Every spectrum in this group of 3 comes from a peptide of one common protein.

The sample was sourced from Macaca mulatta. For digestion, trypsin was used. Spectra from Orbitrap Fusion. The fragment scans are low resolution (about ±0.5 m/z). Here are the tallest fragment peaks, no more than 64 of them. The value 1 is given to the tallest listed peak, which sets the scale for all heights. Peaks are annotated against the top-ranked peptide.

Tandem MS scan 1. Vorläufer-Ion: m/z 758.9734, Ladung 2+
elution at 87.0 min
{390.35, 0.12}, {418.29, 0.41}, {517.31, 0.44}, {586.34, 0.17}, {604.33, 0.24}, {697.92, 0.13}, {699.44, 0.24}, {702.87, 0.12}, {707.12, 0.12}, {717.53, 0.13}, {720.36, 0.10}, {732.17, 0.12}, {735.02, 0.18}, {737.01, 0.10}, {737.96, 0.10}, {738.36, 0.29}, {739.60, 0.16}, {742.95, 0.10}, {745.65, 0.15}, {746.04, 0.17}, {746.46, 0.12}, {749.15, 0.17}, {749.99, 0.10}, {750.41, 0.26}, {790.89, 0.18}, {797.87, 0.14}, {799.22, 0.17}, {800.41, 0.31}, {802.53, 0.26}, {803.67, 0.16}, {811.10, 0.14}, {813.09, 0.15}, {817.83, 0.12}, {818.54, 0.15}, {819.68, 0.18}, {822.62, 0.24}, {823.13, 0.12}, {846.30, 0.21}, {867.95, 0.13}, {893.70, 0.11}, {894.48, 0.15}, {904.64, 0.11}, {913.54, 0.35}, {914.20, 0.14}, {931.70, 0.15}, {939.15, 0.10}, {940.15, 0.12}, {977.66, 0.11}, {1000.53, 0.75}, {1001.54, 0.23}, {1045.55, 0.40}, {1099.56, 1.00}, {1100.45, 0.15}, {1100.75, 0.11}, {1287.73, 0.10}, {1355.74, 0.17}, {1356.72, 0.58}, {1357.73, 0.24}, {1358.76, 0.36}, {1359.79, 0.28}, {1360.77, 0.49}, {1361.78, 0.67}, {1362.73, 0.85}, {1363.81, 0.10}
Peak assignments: y7 800.41, y8 913.54, y9 1000.53, y10 1099.56, b1 418.29, b2 517.31, b3 604.33, b4 717.53, b5 818.54, b6 931.70, b7 1045.55, a1 390.35, b3-18 or y5 586.34, b4-18 or y6 699.44, y9+i 1001.54, y10+i 1100.45
First choice: (tmtpro)-LVSLTLNPVTR
Confidence: high, 99%

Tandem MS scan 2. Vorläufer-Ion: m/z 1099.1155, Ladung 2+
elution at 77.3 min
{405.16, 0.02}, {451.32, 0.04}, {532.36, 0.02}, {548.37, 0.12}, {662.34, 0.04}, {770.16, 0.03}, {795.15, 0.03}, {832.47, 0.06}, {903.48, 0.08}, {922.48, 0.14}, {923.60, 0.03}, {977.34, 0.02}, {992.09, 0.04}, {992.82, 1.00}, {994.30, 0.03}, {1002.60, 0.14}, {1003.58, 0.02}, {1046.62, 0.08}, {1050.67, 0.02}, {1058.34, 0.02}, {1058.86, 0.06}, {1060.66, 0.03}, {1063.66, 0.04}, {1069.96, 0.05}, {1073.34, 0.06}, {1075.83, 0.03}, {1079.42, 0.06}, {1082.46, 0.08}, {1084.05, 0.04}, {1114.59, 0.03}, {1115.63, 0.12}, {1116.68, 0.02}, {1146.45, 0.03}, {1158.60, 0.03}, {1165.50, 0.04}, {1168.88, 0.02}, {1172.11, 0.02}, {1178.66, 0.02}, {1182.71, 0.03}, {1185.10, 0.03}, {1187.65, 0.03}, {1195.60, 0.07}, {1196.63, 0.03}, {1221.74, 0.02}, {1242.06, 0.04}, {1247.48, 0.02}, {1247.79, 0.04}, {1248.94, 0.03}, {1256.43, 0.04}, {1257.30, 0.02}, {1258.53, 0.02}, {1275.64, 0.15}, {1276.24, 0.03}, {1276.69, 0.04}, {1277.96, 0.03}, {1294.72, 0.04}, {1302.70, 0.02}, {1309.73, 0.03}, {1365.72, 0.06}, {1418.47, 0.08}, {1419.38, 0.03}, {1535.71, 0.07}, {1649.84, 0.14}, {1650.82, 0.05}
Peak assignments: y1 451.32, y2 548.37, y3 662.34, y5 922.48, y6 1082.46, y7 1195.60, y8 1294.72, y9 1365.72, b3 532.36, b7 832.47, b8 903.48, b9 1002.60, b10 1115.63, b11 1275.64, b13 1535.71, b14 1649.84, y7-17 1178.66, y5+i 923.60, b9+i 1003.58, b10+i 1116.68, y7+i 1196.63, b14+i 1650.82
First choice: (tmtpro)-GVAGGSVAVLC(cam)PYNPK(tmtpro)
Confidence: high, 99%

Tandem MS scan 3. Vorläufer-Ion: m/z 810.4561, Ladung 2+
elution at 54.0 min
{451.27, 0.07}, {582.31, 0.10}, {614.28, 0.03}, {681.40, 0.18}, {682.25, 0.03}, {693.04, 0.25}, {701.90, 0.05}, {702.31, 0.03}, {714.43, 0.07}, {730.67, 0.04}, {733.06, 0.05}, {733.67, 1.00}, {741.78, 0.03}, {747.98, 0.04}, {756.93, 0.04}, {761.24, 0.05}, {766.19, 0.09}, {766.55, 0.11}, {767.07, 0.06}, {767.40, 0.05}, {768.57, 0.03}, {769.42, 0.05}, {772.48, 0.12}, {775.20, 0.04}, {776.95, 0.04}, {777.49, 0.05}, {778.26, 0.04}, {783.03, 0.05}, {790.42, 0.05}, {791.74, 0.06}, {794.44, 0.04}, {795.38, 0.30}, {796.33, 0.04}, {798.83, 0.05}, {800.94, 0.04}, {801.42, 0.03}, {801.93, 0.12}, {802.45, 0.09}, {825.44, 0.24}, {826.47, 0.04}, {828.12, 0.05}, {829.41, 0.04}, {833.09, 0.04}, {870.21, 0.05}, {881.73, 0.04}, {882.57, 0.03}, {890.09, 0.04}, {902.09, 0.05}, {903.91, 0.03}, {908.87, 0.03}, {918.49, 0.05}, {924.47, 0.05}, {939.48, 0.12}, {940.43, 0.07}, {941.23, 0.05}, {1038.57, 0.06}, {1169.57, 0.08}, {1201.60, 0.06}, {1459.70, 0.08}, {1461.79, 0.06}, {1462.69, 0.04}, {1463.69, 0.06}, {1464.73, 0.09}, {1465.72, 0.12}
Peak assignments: y1 451.27, y2 614.28, y4 825.44, y5 939.48, y6 1038.57, y7 1201.60, b2 582.31, b3 681.40, b4 795.38, b7 1169.57, prec-18^2 801.42, b3+i 682.25, b4+i 796.33, y4+i 826.47, y5+i 940.43
First choice: (tmtpro)-NYVNPNYK(tmtpro)
Confidence: high, 99%

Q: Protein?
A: Polymeric immunoglobulin receptor (PIGR, F6WY82).

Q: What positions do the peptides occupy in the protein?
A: NYVNPNYK (181-188), GVAGGSVAVLCPYNPK (361-376), LVSLTLNPVTR (526-536).

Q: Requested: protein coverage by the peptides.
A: The peptides cover 35 of the 764 residues, i.e. 5%.